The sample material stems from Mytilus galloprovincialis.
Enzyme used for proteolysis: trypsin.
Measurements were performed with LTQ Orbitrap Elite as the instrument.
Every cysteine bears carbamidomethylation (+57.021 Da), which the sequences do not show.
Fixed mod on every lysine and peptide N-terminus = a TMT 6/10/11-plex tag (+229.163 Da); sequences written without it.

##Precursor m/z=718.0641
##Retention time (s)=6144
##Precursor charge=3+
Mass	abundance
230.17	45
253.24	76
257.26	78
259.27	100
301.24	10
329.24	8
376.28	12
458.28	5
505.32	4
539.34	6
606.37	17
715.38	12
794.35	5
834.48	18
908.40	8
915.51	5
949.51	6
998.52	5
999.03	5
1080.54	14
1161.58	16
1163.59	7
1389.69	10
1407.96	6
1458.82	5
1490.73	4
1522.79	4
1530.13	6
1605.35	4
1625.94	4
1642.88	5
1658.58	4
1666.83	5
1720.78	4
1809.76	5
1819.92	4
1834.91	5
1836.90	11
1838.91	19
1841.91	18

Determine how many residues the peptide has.
Its length is 12 residues.

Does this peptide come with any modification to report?
None.

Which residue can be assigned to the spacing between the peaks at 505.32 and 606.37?
The spacing comes out at 101.05. That corresponds to threonine (T), residue mass 101.05.

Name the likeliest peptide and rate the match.
#1 VEQEKMDLDTEK | very strong, 99%

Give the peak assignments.
230.17 cleaved tag, 301.24 a1, 329.24 b1, 376.28 y1, 458.28 b2, 505.32 y2, 606.37 y3, 715.38 b4, 834.48 y5, 949.51 y6, 1080.54 y7

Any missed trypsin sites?
It contains 1, located after K5.